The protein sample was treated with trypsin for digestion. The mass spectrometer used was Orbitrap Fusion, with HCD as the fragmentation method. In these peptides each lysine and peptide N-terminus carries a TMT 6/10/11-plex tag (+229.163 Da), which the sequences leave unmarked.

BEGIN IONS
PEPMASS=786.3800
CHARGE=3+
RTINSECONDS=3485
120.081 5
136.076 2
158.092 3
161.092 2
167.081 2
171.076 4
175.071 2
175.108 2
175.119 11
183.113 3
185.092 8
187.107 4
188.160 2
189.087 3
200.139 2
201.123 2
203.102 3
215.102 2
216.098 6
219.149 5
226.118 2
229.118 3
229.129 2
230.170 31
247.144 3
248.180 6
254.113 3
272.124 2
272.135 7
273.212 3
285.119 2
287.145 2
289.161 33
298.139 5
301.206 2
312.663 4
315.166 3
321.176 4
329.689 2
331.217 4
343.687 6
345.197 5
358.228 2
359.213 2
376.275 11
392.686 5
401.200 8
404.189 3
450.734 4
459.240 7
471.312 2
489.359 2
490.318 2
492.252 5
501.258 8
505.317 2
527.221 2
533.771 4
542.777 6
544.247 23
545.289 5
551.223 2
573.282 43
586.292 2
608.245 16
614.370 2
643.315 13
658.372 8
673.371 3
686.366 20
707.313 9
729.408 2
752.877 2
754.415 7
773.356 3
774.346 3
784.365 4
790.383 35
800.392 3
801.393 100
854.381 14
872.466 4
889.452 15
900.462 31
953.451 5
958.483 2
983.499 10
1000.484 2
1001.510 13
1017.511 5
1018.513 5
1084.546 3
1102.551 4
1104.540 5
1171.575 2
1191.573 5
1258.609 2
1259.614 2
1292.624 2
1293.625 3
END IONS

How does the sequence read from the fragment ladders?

The precursor at m/z 786.3800 with charge 3+ has a neutral mass of 2356.118 Da.

y fragments, read from the C-terminus, starting with one water and one proton (19.018):
y1 175.119: +156.101 = R
y2 289.161: +114.042 = N
y3 404.189: +115.028 = D
y4 551.223: +147.034 = M(+15.99)
y5 608.245: +57.022 = G
y6 707.313: +99.068 = V
y7 854.381: +147.068 = F
y8 953.451: +99.070 = V
Final y -> MH+: 1403.67 = a stretch of undetermined residues

b ladder, starting at 1.007 for a proton, read from the N-terminus:
b1 345.197: +344.190 = D with the terminal +229.16
b2 459.240: +114.043 = N
b3 573.282: +114.042 = N
b4 686.366: +113.084 = L/I
b5 801.393: +115.027 = D
b6 900.462: +99.069 = V
b7 1001.510: +101.048 = T
b8 1102.551: +101.041 = T

From b 1102.551, y 953.451 and the neutral mass: 302.13 = a stretch of undetermined residues

These singly charged ions give only part of the sequence: DNNLDVTT<302.13>VFVGM[Oxidation]DNR. Read L as L or I.

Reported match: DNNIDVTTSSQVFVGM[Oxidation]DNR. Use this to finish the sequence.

The gap of 302.13 is SSQ, calculated 302.123.
Calculated mass 2356.117 Da; observed 2356.118 Da.

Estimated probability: 99%
Identified fragments: 120.081 is imm(F); 158.092 is y1-NH3; 161.092 is internal-TS-CO; 171.076 is internal-TS-H2O; 175.071 is internal-SS; 175.108 is internal-TT-CO; 175.119 is y1; 183.113 is internal-VT-H2O; 185.092 is internal-TT-H2O; 187.107 is internal-DV-CO; 189.087 is internal-TS; 201.123 is internal-VT; 203.102 is internal-TT; 215.102 is internal-DV; 216.098 is internal-SQ; 219.149 is internal-VF-CO; 229.118 is internal-ID; 230.170 is whole tag; 247.144 is internal-VF; 272.135 is y2-NH3; 289.161 is y2; 315.166 is internal-SQV; 345.197 is b1; 404.189 is y3; 459.240 is b2; 544.247 is y5-CH4SO; 545.289 is a3; 551.223 is y4; 573.282 is b3; 608.245 is y5; 643.315 is y6-CH4SO; 658.372 is a4; 686.366 is b4; 707.313 is y6; 784.365 is b5-NH3; 790.383 is y7-CH4SO; 801.393 is b5; 854.381 is y7; 872.466 is a6; 889.452 is y8-CH4SO; 900.462 is b6; 953.451 is y8; 983.499 is b7-H2O; 1001.510 is b7; 1017.511 is y9-CH4SO; 1018.513 is y9-CH4SO 13C; 1084.546 is b8-H2O; 1102.551 is b8; 1104.540 is y10-CH4SO; 1171.575 is b9-H2O; 1191.573 is y11-CH4SO; 1258.609 is b10-H2O; 1259.614 is b10-H2O 13C; 1292.624 is y12-CH4SO; 1293.625 is y12-CH4SO 13C